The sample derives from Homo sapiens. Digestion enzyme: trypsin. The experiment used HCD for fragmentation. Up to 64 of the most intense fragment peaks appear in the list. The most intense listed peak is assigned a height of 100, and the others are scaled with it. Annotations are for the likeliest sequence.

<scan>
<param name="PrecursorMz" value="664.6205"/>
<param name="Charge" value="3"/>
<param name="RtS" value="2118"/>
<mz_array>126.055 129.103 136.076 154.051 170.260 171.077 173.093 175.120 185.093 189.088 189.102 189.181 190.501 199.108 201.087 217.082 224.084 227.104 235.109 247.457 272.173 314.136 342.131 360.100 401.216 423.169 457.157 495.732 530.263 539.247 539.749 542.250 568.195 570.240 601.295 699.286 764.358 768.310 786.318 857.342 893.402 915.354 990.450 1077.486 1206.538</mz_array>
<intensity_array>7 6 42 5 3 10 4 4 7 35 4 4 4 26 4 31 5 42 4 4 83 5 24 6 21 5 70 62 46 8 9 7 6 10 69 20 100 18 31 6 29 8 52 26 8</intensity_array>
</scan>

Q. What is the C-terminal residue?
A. R, that is, arginine.

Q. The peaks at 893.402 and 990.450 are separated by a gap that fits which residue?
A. Measured gap 97.048 versus residue mass 97.053: a match to proline (P).

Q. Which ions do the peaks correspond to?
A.
ion	m/z
imm. Y	136.08
internal-AE-CO	173.09
y1	175.12
internal-SP	185.09
a2	189.09
internal-EP-CO	199.11
internal-AE	201.09
b2	217.08
internal-EP	227.10
internal-YA	235.11
y2	272.17
b3	314.14
internal-PED	342.13
y3	401.22
internal-PEDD	457.16
y8^2+	495.73
y4	530.26
y9^2+	539.25
y9^2+ 13C	539.75
internal-PEDDI	570.24
y5	601.30
internal-PEDDIE	699.29
y6	764.36
b7-H2O	768.31
b7	786.32
y7	893.40
b8	915.35
y8	990.45
y9	1077.49
y10	1206.54

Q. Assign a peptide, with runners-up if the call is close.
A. SEPEDDIESPEYAEEPR [confident]

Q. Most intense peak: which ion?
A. The annotation at m/z 764.358 is y6, which stands for the last 6 residues (YAEEPR), charge 1+.

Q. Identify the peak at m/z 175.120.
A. At m/z 175.120 the ion is y1, which denotes the last residue (R), charge 1+.